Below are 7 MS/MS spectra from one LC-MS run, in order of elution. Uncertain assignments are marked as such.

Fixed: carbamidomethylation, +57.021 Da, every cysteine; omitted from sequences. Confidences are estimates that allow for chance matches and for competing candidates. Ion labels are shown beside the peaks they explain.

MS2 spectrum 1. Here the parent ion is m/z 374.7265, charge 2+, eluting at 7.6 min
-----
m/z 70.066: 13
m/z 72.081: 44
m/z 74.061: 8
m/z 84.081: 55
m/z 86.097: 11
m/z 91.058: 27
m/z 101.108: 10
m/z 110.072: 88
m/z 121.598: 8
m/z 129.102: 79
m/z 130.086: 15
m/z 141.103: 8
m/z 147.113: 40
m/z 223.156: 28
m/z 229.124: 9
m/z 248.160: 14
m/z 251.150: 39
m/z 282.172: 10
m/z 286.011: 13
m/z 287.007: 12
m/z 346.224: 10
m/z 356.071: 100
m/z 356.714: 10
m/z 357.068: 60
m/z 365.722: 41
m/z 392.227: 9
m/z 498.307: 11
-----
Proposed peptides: no peptide assigned
Neutral mass: 747.438 Da

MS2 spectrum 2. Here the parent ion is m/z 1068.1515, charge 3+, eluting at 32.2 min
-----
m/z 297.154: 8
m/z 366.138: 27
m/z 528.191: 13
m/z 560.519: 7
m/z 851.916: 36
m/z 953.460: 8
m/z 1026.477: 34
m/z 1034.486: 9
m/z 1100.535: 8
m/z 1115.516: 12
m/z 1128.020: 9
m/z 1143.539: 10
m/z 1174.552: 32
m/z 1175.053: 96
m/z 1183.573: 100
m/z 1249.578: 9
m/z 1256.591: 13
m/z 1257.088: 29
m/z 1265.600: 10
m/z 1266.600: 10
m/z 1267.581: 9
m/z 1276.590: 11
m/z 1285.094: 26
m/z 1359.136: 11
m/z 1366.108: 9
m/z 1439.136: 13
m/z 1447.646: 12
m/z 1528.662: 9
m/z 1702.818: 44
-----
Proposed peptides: no confident match
Neutral mass: 3201.433 Da

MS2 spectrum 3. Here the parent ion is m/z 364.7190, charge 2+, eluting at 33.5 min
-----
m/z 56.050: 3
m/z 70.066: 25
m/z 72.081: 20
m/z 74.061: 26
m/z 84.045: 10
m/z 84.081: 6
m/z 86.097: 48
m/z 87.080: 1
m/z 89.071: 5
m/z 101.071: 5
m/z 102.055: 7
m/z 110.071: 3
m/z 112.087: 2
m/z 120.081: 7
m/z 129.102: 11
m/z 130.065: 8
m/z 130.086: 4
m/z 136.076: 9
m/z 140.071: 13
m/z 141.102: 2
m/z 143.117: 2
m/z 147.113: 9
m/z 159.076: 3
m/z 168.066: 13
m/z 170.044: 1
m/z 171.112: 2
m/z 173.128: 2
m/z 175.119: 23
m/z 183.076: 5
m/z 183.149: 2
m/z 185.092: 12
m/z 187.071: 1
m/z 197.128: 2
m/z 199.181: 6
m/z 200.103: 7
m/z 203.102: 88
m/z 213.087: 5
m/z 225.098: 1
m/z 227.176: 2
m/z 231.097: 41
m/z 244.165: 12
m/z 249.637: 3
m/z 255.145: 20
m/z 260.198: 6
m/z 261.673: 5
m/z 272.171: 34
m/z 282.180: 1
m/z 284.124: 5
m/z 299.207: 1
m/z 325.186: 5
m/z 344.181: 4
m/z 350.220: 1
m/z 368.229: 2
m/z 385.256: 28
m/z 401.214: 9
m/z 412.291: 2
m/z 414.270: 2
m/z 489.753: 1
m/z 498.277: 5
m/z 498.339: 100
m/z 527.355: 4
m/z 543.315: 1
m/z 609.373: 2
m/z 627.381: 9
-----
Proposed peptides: no confident match
Neutral mass: 727.423 Da

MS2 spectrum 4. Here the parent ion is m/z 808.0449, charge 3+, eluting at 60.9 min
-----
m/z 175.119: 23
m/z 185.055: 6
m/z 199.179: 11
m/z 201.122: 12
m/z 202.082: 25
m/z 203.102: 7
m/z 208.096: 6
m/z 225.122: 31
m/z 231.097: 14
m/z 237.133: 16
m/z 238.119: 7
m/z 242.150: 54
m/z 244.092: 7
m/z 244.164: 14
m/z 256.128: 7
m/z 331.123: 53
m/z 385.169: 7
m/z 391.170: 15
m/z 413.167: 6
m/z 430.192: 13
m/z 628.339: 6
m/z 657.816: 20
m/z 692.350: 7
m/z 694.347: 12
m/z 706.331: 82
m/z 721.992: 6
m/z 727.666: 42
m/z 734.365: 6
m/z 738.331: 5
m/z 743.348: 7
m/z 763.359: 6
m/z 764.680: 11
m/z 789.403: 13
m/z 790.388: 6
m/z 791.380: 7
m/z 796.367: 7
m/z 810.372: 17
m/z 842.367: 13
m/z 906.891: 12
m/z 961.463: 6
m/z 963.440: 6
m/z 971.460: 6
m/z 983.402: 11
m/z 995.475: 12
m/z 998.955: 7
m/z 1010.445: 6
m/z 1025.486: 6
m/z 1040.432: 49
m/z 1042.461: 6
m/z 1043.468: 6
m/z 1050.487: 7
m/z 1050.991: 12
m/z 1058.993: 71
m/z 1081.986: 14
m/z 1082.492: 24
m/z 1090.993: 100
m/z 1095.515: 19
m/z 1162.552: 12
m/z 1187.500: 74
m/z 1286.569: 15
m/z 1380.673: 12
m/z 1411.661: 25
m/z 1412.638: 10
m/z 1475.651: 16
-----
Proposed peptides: no peptide assigned
Neutral mass: 2421.113 Da

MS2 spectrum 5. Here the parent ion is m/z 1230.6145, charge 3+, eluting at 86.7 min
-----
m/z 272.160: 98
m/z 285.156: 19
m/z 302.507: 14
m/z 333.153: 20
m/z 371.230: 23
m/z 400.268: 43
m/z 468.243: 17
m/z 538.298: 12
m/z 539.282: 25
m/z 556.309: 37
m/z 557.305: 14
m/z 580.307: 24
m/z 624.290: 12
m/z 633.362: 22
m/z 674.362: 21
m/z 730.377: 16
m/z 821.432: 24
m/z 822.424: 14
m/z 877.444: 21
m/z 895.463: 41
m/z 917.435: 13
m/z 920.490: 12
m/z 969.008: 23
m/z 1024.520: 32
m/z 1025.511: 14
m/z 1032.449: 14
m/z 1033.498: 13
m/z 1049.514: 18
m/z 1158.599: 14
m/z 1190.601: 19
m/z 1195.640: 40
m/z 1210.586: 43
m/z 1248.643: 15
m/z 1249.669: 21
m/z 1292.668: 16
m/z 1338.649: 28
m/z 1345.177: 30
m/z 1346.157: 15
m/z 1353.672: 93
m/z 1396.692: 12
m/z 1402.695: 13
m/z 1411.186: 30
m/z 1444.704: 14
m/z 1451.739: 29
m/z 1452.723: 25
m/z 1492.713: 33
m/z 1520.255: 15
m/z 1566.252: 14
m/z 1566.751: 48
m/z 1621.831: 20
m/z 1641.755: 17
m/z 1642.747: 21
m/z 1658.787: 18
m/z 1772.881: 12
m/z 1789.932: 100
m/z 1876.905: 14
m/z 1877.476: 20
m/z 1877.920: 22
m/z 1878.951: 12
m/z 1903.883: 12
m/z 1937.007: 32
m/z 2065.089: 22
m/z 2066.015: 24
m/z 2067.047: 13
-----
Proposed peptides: none found
Neutral mass: 3688.822 Da
Seems to contain ions of: SAIVNAFYDPTENSIQFPAGILQGEFFTNDRPK, charge 3, m/z 1229.61; its peaks: b3 272.160, b4 371.230, y3 400.268, b6 556.309, y8 1024.520, y10 1210.586, y11 1338.649, y14 1621.831, y16 1789.932

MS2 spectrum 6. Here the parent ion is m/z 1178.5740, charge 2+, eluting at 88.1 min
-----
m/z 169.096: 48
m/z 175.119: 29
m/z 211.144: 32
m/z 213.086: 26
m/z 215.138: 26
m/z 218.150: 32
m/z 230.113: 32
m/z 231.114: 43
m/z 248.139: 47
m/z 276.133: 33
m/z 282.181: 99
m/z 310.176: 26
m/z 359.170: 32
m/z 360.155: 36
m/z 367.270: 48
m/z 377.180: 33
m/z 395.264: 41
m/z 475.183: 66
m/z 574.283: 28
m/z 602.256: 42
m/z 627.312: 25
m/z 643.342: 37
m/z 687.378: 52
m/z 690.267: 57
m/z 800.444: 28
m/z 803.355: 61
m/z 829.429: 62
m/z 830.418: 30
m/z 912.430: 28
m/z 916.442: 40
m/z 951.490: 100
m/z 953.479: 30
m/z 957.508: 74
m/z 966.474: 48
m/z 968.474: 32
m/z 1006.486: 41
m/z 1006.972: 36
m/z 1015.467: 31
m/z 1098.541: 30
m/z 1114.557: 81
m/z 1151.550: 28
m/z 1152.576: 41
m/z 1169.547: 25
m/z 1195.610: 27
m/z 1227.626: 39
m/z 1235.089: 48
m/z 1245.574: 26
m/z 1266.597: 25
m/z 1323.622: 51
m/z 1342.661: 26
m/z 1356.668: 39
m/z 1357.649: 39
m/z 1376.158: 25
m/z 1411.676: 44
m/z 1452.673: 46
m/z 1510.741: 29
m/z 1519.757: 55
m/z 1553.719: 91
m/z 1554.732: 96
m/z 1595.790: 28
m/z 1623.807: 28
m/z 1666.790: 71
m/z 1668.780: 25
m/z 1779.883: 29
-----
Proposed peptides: no confident match
Neutral mass: 2355.133 Da

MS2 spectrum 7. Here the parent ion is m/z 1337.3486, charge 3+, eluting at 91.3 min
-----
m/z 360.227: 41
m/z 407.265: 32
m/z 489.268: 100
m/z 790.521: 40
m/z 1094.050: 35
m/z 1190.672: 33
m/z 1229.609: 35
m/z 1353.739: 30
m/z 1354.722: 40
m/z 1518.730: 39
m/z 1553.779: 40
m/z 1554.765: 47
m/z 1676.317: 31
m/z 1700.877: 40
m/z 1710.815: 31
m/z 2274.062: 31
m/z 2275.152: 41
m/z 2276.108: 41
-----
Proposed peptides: none found
Neutral mass: 4009.024 Da

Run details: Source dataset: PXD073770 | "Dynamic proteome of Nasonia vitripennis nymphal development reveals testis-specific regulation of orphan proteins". Organism: Nasonia vitripennis. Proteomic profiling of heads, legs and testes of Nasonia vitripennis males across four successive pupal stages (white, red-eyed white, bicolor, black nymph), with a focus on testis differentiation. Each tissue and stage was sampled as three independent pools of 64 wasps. Enzyme used for proteolysis: trypsin. Instrument of acquisition: Q Exactive HF.